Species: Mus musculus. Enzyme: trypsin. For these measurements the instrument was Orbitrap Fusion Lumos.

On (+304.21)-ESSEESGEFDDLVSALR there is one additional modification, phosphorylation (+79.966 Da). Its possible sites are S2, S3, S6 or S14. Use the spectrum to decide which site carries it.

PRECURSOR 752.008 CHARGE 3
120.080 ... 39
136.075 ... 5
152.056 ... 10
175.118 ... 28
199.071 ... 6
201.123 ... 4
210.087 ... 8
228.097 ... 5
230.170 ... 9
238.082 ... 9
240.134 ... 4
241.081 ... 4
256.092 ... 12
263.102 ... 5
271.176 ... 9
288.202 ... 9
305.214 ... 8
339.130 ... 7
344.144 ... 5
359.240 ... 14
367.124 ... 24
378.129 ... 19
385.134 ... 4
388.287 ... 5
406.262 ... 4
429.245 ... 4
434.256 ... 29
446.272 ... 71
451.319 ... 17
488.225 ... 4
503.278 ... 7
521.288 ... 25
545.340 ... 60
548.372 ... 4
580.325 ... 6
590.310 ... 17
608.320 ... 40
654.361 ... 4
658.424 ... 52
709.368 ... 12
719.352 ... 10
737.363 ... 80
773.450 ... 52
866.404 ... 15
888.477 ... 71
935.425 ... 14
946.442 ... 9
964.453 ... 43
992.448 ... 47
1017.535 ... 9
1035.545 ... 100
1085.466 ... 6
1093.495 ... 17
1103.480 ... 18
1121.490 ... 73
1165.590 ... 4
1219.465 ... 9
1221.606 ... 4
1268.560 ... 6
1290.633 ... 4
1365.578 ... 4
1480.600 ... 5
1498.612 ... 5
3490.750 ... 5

A modification at S6 accounts for b3 at 608.320, b4 at 737.363 and b5 at 866.404, whereas one at S3 does not. b2 at 521.288, b3 at 608.320 and b4 at 737.363: consistent with S6, not with S2. Localization to S6 is in line with y4 at 446.272, y8 at 888.477 and y9 at 1035.545; localization to S14 is not. The modification is placed on S6, which gives (+304.21)-ESSEES(+79.97)GEFDDLVSALR.

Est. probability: 99%
Fragment assignments:
120.080: Imm-F
175.118: y1
263.102: int. FD
271.176: y2-NH3
288.202: y2
305.214: intact tag
344.144: int. DDL
359.240: y3
378.129: int. FDD
406.262: a1
429.245: y4-NH3
434.256: b1
446.272: y4
503.278: b2-H2O
521.288: b2
545.340: y5
580.325: a3
590.310: b3-H2O
608.320: b3
658.424: y6
709.368: a4
719.352: precursor-H3PO4(3+)
737.363: b4
773.450: y7
866.404: b5
888.477: y8
935.425: b6-H3PO4
992.448: b7-H3PO4
1017.535: y9-H2O
1035.545: y9
1121.490: b8-H3PO4
1219.465: b8
1221.606: y11
1268.560: b9-H3PO4
1290.633: y12-H3PO4
1498.612: b11-H3PO4